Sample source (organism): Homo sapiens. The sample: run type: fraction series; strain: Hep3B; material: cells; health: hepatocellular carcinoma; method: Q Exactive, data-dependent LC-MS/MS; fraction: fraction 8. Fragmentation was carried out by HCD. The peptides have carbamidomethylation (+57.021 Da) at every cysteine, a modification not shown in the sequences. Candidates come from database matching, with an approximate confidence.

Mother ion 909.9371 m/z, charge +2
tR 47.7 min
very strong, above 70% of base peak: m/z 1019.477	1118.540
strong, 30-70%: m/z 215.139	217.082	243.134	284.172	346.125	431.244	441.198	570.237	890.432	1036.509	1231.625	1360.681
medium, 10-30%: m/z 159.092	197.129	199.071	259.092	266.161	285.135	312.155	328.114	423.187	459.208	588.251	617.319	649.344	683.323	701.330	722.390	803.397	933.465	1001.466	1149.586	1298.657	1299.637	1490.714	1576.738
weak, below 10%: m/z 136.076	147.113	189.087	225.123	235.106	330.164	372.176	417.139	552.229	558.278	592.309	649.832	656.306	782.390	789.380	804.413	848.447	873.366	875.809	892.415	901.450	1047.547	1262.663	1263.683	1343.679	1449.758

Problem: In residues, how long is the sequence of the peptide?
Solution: Peptide length = 14 residues.

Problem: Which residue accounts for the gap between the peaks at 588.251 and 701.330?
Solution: The observed gap, 113.079, agrees with the residue mass of leucine or isoleucine (L/I), 113.084.

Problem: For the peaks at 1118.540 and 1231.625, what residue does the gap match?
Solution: The residue mass of leucine or isoleucine (L/I) is 113.084, which matches the gap of 113.085.

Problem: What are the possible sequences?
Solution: ELSEELVESWWFHK 99%

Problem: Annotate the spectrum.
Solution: 147.113: y1; 159.092: immonium W; 189.087: internal-SE-CO; 199.071: internal-SE-H2O; 215.139: a2; 217.082: internal-SE; 225.123: b2-H2O; 243.134: b2; 259.092: internal-EE; 266.161: y2-H2O; 284.172: y2; 285.135: internal-FH; 312.155: b3-H2O; 328.114: internal-SEE-H2O; 330.164: b3; 346.125: internal-SEE; 372.176: internal-EEL; 431.244: y3; 441.198: b4-H2O; 459.208: b4; 570.237: b5-H2O; 588.251: b5; 617.319: y4; 683.323: b6-H2O; 701.330: b6; 782.390: b7-H2O; 803.397: y5; 890.432: y6; 1001.466: y7-H2O; 1019.477: y7; 1118.540: y8; 1231.625: y9; 1360.681: y10; 1576.738: y12

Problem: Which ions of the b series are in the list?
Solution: b2, b3, b4, b5 and b6.

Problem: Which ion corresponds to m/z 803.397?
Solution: m/z 803.397 = y5; the last 5 residues (WWFHK), charge 1+.